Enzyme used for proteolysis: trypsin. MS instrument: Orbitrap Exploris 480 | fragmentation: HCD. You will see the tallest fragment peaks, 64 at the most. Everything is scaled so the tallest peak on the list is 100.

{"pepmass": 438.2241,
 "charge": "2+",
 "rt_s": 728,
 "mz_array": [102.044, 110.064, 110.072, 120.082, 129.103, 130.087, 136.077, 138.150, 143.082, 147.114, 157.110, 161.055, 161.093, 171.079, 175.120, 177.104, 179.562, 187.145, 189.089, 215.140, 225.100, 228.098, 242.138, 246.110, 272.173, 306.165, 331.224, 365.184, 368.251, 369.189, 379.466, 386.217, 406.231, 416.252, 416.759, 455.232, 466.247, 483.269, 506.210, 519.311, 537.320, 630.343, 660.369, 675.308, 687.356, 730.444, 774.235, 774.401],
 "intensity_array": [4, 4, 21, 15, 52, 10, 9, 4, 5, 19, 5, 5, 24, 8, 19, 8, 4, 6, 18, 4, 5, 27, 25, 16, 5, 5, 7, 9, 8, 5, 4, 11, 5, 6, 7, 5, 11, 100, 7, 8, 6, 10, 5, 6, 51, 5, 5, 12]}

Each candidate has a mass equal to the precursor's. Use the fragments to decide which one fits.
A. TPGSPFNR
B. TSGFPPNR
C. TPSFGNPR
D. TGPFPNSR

B, TSGFPPNR.

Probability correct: 0.99
Fragment assignments:
483.269	y4
687.356	y6
228.098	b3-H2O
242.138	y4++
161.093	a2
175.120	y1
189.089	b2
246.110	b3
120.082	imm F
774.401	y7
386.217	y3
466.247	y4-NH3
630.343	y5
171.079	b2-H2O
369.189	y3-NH3
157.110	y1-H2O